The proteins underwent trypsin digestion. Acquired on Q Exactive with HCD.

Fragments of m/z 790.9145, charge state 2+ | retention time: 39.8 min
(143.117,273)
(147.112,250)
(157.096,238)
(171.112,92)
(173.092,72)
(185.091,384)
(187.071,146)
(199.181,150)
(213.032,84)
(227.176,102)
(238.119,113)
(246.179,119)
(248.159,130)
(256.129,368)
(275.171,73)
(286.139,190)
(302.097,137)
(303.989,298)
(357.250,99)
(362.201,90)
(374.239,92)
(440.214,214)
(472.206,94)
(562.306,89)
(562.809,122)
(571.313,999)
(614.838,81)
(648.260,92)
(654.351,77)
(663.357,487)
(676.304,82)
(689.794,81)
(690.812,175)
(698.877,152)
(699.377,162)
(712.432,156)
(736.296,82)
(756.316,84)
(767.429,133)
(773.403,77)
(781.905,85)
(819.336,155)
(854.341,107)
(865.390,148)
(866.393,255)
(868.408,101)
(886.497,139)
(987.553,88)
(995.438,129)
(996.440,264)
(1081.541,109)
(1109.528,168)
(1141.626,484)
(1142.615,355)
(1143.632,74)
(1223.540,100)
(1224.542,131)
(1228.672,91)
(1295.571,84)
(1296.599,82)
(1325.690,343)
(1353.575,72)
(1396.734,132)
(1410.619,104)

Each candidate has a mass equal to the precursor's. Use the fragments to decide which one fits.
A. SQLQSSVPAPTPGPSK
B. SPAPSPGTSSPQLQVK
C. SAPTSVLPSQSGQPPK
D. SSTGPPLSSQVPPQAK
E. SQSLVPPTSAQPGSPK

B, SPAPSPGTSSPQLQVK. Number of matched b and y ions: 2 for A, 17 for B, 4 for C, 2 for D and 1 for E.

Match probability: 0.99
Peaks accounted for: 571.313 [y11 2+] | 663.357 [y13 2+] | 1141.626 [y11] | 185.091 [b2] | 256.129 [b3] | 1325.690 [y13] | 147.112 [y1] | 157.096 [a2] | 440.214 [b5] | 699.377 [y14 2+ isotope] | 712.432 [y6] | 698.877 [y14 2+] | 886.497 [y8] | 1396.734 [y14] | 562.809 [y11-NH3 2+] | 246.179 [y2] | 238.119 [b3-H2O] | 374.239 [y3] | 1228.672 [y12] | 562.306 [y11-H2O 2+] | 987.553 [y9] | 781.905 [prec-H2O 2+] | 614.838 [y12 2+] | 654.351 [y13-H2O 2+]
Likely co-fragmented peptide: GIDADLEGDETTSQK, 2+, precursor 789.86. Ions: 171.112 [b2] | 275.171 [y2] | 286.139 [b3] | 362.201 [y3] | 472.206 [b5] | 865.390 [y8]